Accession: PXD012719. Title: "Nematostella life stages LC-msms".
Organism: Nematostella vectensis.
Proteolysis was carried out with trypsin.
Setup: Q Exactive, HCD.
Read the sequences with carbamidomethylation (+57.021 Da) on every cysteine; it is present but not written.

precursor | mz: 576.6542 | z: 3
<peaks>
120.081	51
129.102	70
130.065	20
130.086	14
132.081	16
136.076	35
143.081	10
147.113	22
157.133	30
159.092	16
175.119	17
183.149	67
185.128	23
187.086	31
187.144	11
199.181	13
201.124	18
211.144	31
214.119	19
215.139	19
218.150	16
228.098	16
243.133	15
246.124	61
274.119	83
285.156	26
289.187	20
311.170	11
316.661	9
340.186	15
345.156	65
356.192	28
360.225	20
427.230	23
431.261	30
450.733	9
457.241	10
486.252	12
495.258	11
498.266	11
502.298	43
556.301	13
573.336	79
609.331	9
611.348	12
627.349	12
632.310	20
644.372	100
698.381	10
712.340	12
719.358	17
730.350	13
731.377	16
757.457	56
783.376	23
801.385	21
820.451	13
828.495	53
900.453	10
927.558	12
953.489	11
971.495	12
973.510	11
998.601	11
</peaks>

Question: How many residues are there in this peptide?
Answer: It has 20 residues.

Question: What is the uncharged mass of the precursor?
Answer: It is 1726.941 Da, since (m/z − 1.00728) × 3 gives that value.

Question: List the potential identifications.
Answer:
* SWALGSGAAVALAAAAAAAK, 99%

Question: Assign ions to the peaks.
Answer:
y(1)+ +K 147.113
y(2)+ +A 218.150
y(3)+ +A 289.187
y(4)+ +A 360.225
y(5)+ +A 431.261
y(6)+ +A 502.298
y(7)+ +A 573.336
y(8)+ +A 644.372
y(9)+ +L 757.457
y(10)+ +A 828.495
y(11)+ +V 927.558
y(12)+ +A 998.601
b(2)+ +SW 274.119
b(3)+ +A 345.156
b(8)+ 730.350
b(9)+ +A 801.385
b(10)+ +V 900.453
b(11)+ +A 971.495
y(1)-H2O+ 129.102
y(1)-NH3+ 130.086
y(2)-NH3+ 201.124
y(8)-NH3+ 627.349
b(8)-H2O+ 712.340
b(9)-H2O+ 783.376
b(11)-H2O+ 953.489
a(2)+ 246.124
int AA 143.081
int AL-CO 157.133
int AL 185.128
int AAA 214.119
int AAAA 285.156
imm. W 159.092

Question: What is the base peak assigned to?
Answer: m/z 644.372 is assigned as y(8)+, that is, the last 8 residues (AAAAAAAK), charge 1+.

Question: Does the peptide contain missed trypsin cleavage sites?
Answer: No.